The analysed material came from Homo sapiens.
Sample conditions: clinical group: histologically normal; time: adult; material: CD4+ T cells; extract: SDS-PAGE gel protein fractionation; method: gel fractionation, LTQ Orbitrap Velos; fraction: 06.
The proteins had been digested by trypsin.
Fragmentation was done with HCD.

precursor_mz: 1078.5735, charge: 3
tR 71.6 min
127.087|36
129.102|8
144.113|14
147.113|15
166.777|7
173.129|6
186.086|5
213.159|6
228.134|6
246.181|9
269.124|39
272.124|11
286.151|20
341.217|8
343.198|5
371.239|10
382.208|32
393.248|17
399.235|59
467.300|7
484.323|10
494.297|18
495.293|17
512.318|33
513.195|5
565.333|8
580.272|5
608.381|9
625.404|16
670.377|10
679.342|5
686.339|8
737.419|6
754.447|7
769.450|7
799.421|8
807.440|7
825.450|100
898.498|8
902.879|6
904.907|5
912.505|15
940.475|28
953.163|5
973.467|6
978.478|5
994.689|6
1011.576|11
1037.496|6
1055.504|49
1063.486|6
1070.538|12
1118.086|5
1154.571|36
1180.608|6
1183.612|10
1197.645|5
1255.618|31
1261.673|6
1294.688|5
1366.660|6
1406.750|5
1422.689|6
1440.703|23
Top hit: (carb)-KNIILEEGKEILVGDVGQTVDDPYATFVK
Chance of being right: 0.98
Molecular formula: C145H233N35O48; Share of listed intensity explained: 76%; Cleavages seen: 17 of 28; Protein match: Cofilin-1 (CFL1, P23528); Taxon: Homo sapiens
Labelled peaks: {"y7": 825.450, "b3": 399.235, "y9": 1055.504, "b2-NH3": 269.124, "y10": 1154.571, "b4": 512.318, "b3-NH3": 382.208, "y11": 1255.618, "y8": 940.475, "y13": 1440.703, "b2": 286.151, "y4": 494.297, "y3": 393.248, "b4-NH3": 495.293, "b5": 625.404, "y1": 147.113, "a1": 144.113, "internal VGD": 272.124, "a4": 484.323, "a3": 371.239, "b5-NH3": 608.381, "y2": 246.181, "y5": 565.333, "y1-H2O": 129.102, "internal NII": 341.217, "y7-H2O": 807.440, "b6": 754.447, "y9-H2O": 1037.496, "internal NI": 228.134, "y12-NH3": 1366.660, "internal LV": 213.159, "y13-H2O": 1422.689, "b6-NH3": 737.419, "internal PYATFV": 679.342, "b10": 1197.645, "internal PYATF": 580.272, "internal GQ": 186.086}